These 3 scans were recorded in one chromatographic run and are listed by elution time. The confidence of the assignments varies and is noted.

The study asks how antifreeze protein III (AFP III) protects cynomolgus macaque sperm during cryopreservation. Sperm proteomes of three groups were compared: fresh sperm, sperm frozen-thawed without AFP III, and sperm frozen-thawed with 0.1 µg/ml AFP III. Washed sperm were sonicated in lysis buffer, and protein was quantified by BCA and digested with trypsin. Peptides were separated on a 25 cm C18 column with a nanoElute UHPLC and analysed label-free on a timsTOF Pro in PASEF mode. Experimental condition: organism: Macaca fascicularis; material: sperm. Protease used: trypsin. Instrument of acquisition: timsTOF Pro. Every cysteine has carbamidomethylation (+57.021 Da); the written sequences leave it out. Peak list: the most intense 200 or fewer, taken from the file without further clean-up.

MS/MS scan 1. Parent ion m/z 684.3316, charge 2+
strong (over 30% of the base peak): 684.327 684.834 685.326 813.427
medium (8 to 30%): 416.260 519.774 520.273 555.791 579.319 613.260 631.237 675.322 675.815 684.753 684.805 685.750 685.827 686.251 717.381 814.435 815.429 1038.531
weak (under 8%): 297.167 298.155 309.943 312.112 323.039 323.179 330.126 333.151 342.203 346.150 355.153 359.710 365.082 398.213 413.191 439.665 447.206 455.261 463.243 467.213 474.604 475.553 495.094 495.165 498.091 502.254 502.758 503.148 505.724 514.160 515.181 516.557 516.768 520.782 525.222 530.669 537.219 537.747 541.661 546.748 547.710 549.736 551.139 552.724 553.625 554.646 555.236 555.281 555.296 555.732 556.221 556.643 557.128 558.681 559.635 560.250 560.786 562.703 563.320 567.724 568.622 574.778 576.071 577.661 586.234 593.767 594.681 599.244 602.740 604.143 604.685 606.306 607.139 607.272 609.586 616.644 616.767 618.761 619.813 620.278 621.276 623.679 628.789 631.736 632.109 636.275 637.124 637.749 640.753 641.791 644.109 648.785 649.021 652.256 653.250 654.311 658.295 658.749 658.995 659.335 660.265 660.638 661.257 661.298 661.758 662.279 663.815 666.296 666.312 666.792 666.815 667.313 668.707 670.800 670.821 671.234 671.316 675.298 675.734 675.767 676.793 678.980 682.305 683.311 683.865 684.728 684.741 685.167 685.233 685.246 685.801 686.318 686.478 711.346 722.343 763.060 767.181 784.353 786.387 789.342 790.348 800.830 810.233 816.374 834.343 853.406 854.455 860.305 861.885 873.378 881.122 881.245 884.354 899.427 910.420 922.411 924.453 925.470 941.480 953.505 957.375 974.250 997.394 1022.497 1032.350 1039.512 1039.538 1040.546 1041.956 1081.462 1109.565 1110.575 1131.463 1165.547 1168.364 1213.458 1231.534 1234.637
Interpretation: EEAPQPHYQLR (confident)
PTMs: none | Bond coverage: 7 of 10 | Order taken from the database: P6-H7, Q9-R11
Peak labels:
y3 +QLR	416.260
y4 +Y	579.319
y6 +PH	813.427
y7 +Q	941.480
y8 +P	1038.531
y8++	519.774
y9 +A	1109.565
y9++	555.296
y10++ +E	619.813
b3 +EEA	330.126
b5 +PQ	555.236
b7 +PH	789.342
y7-NH3	924.453
b3-H2O	312.112
b5-H2O	537.219
prec-H2O++	675.322
prec-NH3++	675.815
y8++ isotope	520.273
y6 isotope	814.435
y8 isotope	1039.538
y8 2nd isotope	1040.546
y9 isotope	1110.575

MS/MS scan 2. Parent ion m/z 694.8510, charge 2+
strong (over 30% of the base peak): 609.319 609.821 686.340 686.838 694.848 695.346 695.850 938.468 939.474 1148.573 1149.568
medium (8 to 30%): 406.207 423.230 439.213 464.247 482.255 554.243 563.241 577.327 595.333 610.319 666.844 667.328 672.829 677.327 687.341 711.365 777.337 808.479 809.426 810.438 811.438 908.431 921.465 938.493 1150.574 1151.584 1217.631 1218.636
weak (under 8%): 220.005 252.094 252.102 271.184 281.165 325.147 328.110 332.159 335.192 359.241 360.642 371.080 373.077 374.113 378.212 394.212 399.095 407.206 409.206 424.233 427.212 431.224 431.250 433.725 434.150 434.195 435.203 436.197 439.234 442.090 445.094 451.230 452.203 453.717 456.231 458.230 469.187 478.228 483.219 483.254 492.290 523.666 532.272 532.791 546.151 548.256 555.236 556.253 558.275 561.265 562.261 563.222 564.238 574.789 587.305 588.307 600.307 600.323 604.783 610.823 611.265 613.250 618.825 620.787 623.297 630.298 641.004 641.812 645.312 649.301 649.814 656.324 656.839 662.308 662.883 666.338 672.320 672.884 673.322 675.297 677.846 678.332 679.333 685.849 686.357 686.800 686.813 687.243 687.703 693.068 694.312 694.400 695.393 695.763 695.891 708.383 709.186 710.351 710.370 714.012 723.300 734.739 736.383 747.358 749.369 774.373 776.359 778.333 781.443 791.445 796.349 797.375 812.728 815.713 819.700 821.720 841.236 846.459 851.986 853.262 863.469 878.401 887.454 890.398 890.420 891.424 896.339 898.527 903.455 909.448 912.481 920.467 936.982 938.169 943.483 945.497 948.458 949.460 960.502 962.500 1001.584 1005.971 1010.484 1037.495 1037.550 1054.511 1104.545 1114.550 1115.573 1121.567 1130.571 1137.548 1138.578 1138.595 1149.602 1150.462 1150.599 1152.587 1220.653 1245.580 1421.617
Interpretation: GNPT[Dehydrated]VEVDLFTSK (leaning)
Peak labels:
y3 +TSK	335.192
y4 +F	482.255
y5 +L	595.333
y6 +D	710.370
y7 +V	809.426
y8 +E	938.493
y9 +V	1037.550
y11 +PT[Dehydrated]	1217.631
y11++	609.319
y12++ +N	666.338
b5	451.230
b7 +EV	679.333
b10 +DLF	1054.511
y4-H2O	464.247
y5-H2O	577.327
y8-H2O	920.467
y8-NH3	921.465
y11-H2O++	600.307
b3-NH3	252.094
b5-NH3	434.195
b6-H2O	562.261
b6-NH3	563.241
b7-NH3	662.308
b8-H2O	776.359
b8-NH3	777.337
b9-NH3	890.420
b10-NH3	1037.495
b11-H2O	1137.548
a5	423.230
prec-H2O++	685.849
prec-NH3++	686.340
prec++	694.848
internal PT[Dehydrated]VE	409.206
internal PT[Dehydrated]VEVD	623.297
a5 isotope	424.233
b5-NH3 isotope	435.203
y4 isotope	483.254
y11++ isotope	609.821
y11++ 2nd isotope	610.319
y11++ 3rd isotope	610.823
prec-H2O++ isotope	686.357
prec++ isotope	695.346
prec++ 2nd isotope	695.850
b8-NH3 isotope	778.333

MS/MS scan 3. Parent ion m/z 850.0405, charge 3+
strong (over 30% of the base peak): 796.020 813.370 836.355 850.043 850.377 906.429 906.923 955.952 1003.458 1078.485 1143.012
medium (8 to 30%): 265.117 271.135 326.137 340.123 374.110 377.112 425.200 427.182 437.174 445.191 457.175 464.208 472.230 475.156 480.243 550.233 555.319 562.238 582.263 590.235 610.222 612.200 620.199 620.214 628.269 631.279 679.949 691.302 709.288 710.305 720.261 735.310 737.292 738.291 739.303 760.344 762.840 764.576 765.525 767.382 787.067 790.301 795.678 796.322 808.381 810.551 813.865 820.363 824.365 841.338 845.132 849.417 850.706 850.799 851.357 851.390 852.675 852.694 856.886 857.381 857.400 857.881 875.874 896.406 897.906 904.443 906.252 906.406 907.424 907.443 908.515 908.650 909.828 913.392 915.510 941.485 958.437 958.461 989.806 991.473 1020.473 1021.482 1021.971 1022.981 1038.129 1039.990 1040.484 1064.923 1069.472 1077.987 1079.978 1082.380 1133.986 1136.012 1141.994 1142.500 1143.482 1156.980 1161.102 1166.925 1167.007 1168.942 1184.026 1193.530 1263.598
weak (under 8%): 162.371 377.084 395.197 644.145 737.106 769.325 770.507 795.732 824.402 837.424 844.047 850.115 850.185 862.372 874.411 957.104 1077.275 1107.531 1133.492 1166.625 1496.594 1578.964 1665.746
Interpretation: YTEDEVVSTDFVGDSHSSIFDAK (confident)
PTMs: none | Bond coverage: 13 of 22 | Order taken from the database: Y1-T2, D10-V12, G13-D14, S17-I19, F20-K23
Peak labels:
y4	480.243
y7 +SSI	767.382
y8 +H	904.443
y9 +S	991.473
y11++ +GD	582.263
y14++ +DFV	762.840
y15++ +T	813.370
y16++ +S	856.886
y17++ +V	906.429
y18++ +V	955.952
y19++ +E	1020.473
y20++ +D	1077.987
b2 +YT	265.117
b6	737.292
b7 +V	836.355
y17-NH3++	897.906
y20-NH3++	1069.472
y21-H2O++	1133.492
y21-NH3++	1133.986
y22-H2O++	1184.026
b5-H2O	620.214
b21-H2O++	1156.980
prec-H2O+++	844.047
prec+++	850.043
internal DSH	340.123
b6 isotope	738.291
y15++ isotope	813.865
prec+++ isotope	850.377
prec+++ 2nd isotope	850.706
y16++ isotope	857.381
y16++ 2nd isotope	857.881
y17++ isotope	906.923
y17++ 2nd isotope	907.424